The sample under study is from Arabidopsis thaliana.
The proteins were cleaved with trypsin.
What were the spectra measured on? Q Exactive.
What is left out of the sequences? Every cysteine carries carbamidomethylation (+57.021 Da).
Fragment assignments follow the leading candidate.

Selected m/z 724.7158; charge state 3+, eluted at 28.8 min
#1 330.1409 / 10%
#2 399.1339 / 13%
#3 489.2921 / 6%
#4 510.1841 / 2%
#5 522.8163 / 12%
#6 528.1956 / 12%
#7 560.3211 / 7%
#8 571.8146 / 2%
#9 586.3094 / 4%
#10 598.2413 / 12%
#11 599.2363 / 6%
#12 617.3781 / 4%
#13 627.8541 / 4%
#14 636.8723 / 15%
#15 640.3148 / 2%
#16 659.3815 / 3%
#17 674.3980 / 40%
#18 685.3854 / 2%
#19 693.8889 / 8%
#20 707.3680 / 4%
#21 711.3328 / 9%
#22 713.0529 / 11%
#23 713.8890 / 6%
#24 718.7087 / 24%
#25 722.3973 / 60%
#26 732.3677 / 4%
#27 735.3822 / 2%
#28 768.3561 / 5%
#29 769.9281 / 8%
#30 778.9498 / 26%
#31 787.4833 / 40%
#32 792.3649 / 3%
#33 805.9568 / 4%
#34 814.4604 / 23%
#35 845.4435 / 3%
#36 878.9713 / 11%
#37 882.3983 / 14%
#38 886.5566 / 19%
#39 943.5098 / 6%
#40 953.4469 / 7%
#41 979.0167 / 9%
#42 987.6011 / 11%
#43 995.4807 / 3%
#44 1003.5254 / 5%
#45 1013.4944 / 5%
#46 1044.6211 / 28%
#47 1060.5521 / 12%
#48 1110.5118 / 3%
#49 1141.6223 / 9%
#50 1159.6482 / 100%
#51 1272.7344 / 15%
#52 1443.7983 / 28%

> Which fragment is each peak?
617.3781: y(5)
674.3980: y(6) +G
787.4833: y(7) +I
886.5566: y(8) +V
987.6011: y(9) +T
1044.6211: y(10) +G
522.8163: y(10)(2+)
1159.6482: y(11) +N[Deamidated]
1272.7344: y(12) +L
636.8723: y(12)(2+)
693.8889: y(13)(2+) +N
1443.7983: y(14) +G
722.3973: y(14)(2+)
778.9498: y(15)(2+) +I
814.4604: y(16)(2+) +A
878.9713: y(17)(2+) +E
943.5098: y(18)(2+) +E
979.0167: y(19)(2+) +A
1013.4944: b(10)
1141.6223: y(11)-18
571.8146: y(11)-17(2+)
627.8541: y(12)-18(2+)
685.3854: y(13)-17(2+)
713.8890: y(14)-17(2+)
769.9281: y(15)-18(2+)
805.9568: y(16)-17(2+)
528.1956: b(5)-17
598.2413: b(6)-18
599.2363: b(6)-17
711.3328: b(7)-18
768.3561: b(8)-18
882.3983: b(9)-18
995.4807: b(10)-18
1110.5118: b(11)-18
718.7087: prec-18(3+)

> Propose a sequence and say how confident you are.
1. QSAEEAIGNLN[Deamidated]GTVIGKNTVR (confidence 0.99)